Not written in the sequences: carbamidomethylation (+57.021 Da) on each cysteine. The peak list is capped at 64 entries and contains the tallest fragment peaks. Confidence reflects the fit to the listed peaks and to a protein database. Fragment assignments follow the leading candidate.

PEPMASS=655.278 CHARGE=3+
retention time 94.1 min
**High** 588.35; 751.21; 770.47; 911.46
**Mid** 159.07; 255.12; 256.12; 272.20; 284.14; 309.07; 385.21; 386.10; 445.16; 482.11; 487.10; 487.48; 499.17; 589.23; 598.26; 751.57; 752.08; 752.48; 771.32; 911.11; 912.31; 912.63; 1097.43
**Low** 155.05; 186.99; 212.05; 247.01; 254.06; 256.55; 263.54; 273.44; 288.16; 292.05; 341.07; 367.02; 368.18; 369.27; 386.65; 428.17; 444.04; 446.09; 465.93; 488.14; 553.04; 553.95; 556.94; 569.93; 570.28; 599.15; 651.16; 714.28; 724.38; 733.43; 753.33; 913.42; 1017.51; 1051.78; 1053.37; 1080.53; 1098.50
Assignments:
272.20 y2
487.10 y4
588.35 y5
751.21 y6
911.46 y7
1097.43 y8
212.05 b2
499.17 b5
770.47 b8
1053.37 b10
255.12 y2-NH3
369.27 y3-NH3
309.07 b3-H2O
482.11 b5-NH3
386.10 y3 or b8++
570.28 y5-H2O or a6
598.26 b6 or y9++
733.43 y12++ or y6-H2O
159.07 imm. W
589.23 y5 isotope
771.32 b8 isotope
912.31 y7 isotope
1098.50 y8 isotope
Putative IDs:
1) NPDGDVN(deam)GPWCYTTNPR (favoured)

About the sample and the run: This sample is of Mus musculus origin. Enzymatic digestion was performed using trypsin. MS2 resolution: low (0.5 m/z tolerance).